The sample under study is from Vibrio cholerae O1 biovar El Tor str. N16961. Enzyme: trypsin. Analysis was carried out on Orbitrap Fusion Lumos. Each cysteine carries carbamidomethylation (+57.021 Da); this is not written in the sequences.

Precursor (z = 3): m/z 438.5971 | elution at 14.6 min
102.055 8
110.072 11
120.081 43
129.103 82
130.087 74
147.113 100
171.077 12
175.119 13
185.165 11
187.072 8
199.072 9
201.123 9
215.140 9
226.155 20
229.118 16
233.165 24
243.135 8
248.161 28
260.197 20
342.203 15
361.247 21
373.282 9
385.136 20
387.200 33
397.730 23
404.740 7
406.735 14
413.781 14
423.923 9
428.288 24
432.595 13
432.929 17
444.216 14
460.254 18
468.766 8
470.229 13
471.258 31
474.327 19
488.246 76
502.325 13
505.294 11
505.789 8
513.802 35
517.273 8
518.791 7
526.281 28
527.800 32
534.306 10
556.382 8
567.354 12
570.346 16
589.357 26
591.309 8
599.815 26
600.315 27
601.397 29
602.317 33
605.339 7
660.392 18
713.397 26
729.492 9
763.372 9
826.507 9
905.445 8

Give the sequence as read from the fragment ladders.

Precursor (3+) at m/z 438.5971: neutral mass 1312.769 Da.

y ladder, read from the C-terminal end, beginning with water plus a proton (19.018):
y1 147.113: +128.095 = K
y2 260.197: +113.084 = L/I
y3 373.282: +113.085 = L/I
y4 502.325: +129.043 = E
y5 601.397: +99.072 = V
y6 729.492: +128.095 = K
From the end of the y ladder to the whole peptide (MH+): 584.28 = a stretch of undetermined residues

Here is the b series, read from the N-terminus and starting from a proton (1.007):
b(n) 387.200: +386.193 = a stretch of undetermined residues
b(n) 488.246: +101.046 = T
b(n) 713.397: +225.151 = possibly K + P

b 488.246 plus y 729.492 differs from the neutral mass plus two protons by 97.05 = P

Reading, N- to C-terminus: (386.193 Da)TPKVELLK (unresolved stretches are given as masses). Each L may be isoleucine.

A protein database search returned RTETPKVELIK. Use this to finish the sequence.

RTE weighs 386.191, for the gap of 386.193.
Total: 1312.771 Da calculated, 1312.769 Da from the precursor.

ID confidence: 99%
Fragment ions: 102.06 immonium E, 129.10 y1-18, 130.09 y1-17, 147.11 y1, 201.12 internal-VE-28, 215.14 internal-EL-28, 226.16 internal-PK, 229.12 internal-VE, 243.14 internal-EL, 260.20 y2, 342.20 internal-VEL, 373.28 y3, 387.20 b3, 397.73 b7-18^2, 406.74 b7^2, 432.60 precursor-18^3, 432.93 precursor-17^3, 460.25 a4, 471.26 b8^2, 488.25 b4, 502.33 y4, 518.79 b9-18^2, 527.80 b9^2, 567.35 internal-PKVEL, 601.40 y5, 713.40 b6, 729.49 y6